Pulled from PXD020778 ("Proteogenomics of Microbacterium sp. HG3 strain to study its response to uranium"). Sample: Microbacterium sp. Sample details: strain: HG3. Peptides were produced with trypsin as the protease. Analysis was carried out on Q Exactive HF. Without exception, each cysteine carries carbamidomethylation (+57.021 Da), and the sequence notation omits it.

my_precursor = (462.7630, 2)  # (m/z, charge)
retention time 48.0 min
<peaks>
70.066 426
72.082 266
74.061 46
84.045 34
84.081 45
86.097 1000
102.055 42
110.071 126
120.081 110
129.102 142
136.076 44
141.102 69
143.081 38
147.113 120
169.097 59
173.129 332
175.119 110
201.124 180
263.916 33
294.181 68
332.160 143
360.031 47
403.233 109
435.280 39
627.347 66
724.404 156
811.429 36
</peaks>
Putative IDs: {"ISPAYVFK": "confident"}
Modified residues: none; Chemical formula: C46H69N9O11; Calculated mass: 923.5117 Da; Bonds covered: 5 of 7; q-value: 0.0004
Fragment ions: {"147.113": "y1 +K", "294.181": "y2 +F", "627.347": "y5 +AYV", "724.404": "y6 +P", "811.429": "y7 +S", "201.124": "b2 +IS", "129.102": "y1-H2O", "173.129": "a2", "141.102": "int. PA-CO", "169.097": "int. PA", "332.160": "int. PAY", "70.066": "P immonium", "72.082": "V immonium", "84.081": "K-NH3 immonium", "86.097": "L/I immonium", "120.081": "F immonium", "136.076": "Y immonium"}